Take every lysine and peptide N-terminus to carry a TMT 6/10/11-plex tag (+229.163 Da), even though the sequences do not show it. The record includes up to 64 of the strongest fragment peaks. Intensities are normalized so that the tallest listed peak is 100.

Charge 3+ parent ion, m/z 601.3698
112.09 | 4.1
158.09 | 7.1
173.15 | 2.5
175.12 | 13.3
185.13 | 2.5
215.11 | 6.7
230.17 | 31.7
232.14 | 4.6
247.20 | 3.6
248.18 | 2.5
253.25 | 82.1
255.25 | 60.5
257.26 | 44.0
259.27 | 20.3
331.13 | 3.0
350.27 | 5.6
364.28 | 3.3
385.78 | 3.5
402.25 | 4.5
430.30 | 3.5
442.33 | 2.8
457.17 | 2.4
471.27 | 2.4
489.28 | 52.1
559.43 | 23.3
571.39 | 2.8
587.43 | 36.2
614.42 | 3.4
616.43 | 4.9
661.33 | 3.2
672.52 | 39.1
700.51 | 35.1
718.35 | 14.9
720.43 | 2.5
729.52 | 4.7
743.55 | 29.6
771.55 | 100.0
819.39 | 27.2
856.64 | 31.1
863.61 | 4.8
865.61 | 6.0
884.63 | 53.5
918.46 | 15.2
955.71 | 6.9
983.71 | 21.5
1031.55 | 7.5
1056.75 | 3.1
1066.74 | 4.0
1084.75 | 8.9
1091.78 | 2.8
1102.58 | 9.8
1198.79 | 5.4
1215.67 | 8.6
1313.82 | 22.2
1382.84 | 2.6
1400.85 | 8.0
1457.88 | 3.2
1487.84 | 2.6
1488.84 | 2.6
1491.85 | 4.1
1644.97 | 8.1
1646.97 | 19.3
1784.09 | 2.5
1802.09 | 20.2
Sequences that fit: {"KIALVTGGDSGIGR": "99%"}
Modified residues: only the fixed ones; Molecular formula: C73[13C]8H142N20[15N]2O23; Monoisotopic mass: 1801.0827 Da; Mass error: +2.7 ppm; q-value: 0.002; Residues the ladder does not order: none
Ions assigned: y1 = 175.12; y2 = 232.14; y4 = 402.25; y5 = 489.28; y7 = 661.33; y8 = 718.35; y9 = 819.39; y10 = 918.46; y11 = 1031.55; y12 = 1102.58; y13 = 1215.67; b1 = 587.43; b2 = 700.51; b3 = 771.55; b4 = 884.63; b5 = 983.71; b6 = 1084.75; b7^2 = 571.39; b8 = 1198.79; b9 = 1313.82; b10 = 1400.85; b11 = 1457.88; y1-17 = 158.09; y2-17 = 215.11; y5-18 = 471.27; b6-18 = 1066.74; b10-18 = 1382.84; b11-18^2 = 720.43; a1 = 559.43; a2 = 672.52; a3 = 743.55; a4 = 856.64; a5 = 955.71; a6 = 1056.75; prec = 1802.09; int IA = 185.13; int TGGD = 331.13; immonium R-17 = 112.09; tag ion = 230.17

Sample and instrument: Origin (species): Lathyrus oleraceus subsp. oleraceus. Conditions of this sample: material: seed protein isolate. The enzyme used for digestion was trypsin. Acquired on Q Exactive.